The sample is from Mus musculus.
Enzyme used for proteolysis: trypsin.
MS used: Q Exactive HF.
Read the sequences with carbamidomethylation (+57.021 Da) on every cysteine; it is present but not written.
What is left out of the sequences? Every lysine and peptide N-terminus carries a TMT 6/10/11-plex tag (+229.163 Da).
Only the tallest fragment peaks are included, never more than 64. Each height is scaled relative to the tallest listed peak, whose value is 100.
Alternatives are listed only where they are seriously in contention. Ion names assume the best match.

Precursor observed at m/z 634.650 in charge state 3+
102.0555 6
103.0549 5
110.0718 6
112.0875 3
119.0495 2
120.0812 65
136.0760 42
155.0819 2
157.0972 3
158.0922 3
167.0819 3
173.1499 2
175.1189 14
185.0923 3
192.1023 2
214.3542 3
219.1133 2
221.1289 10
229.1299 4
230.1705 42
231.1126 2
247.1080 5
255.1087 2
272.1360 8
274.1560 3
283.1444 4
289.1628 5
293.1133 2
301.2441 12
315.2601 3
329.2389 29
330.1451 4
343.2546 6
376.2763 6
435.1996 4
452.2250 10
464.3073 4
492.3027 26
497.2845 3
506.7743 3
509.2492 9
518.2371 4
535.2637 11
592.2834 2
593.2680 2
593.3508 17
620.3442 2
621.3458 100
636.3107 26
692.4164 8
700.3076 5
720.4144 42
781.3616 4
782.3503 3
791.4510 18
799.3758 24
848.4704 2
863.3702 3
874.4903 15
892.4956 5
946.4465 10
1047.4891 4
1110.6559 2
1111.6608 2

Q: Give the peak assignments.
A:
* 102.0555 = E immonium
* 112.0875 = R-NH3 immonium
* 120.0812 = F immonium
* 136.0760 = Y immonium
* 158.0922 = y1-NH3
* 175.1189 = y1
* 230.1705 = cleaved tag
* 272.1360 = y2-NH3
* 289.1628 = y2
* 293.1133 = int YE
* 301.2441 = a1
* 329.2389 = b1
* 435.1996 = y3-NH3
* 452.2250 = y3
* 464.3073 = a2
* 492.3027 = b2
* 535.2637 = y4-CH4SO
* 593.3508 = a3
* 621.3458 = b3
* 636.3107 = y5-CH4SO
* 692.4164 = a4
* 700.3076 = y5
* 720.4144 = b4
* 791.4510 = b5
* 799.3758 = y6-CH4SO
* 863.3702 = y6
* 874.4903 = b6-H2O
* 892.4956 = b6
* 946.4465 = y7-CH4SO
* 1047.4891 = y8-CH4SO

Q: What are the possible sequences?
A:
1) VYEVATFYTM(+15.99)YNR (0.99)